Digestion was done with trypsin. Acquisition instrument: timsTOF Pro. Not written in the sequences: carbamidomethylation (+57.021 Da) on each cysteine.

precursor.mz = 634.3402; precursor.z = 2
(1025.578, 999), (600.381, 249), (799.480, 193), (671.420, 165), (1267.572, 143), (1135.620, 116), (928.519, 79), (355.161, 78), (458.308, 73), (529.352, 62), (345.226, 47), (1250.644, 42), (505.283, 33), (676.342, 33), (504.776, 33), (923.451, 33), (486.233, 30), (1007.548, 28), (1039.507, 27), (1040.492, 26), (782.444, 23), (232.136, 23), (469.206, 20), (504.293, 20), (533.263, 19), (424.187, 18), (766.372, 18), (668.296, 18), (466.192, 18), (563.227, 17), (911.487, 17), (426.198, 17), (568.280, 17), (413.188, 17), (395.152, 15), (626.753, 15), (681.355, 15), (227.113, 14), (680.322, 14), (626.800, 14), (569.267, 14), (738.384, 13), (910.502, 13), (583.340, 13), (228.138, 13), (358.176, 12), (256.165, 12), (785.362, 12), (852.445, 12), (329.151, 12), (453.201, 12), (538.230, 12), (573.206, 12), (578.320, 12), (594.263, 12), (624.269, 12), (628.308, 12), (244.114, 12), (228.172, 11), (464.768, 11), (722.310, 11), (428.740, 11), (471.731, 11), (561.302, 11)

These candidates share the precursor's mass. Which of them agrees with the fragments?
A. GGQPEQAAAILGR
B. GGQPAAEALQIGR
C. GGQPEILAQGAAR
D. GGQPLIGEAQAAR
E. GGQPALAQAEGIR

The answer is A, GGQPEQAAAILGR. Matching the b and y ions to the spectrum gives 13 for A, 6 for B, 5 for C, 3 for D and 5 for E.

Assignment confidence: 99%
Matched peaks: 232.136 [y2], 256.165 [int(AAI)], 345.226 [y3], 355.161 [int(QPE)], 426.198 [int(PEQA)], 458.308 [y4], 464.768 [y9 2+], 469.206 [b5], 504.293 [y10-H2O 2+], 504.776 [y10-NH3 2+], 529.352 [y5], 600.381 [y6], 668.296 [b7], 671.420 [y7], 722.310 [b8-NH3], 782.444 [y8-NH3], 799.480 [y8], 910.502 [y9-H2O], 911.487 [y9-NH3], 923.451 [b10], 928.519 [y9], 1007.548 [y10-H2O], 1025.578 [y10], 1135.620 [y11-H2O]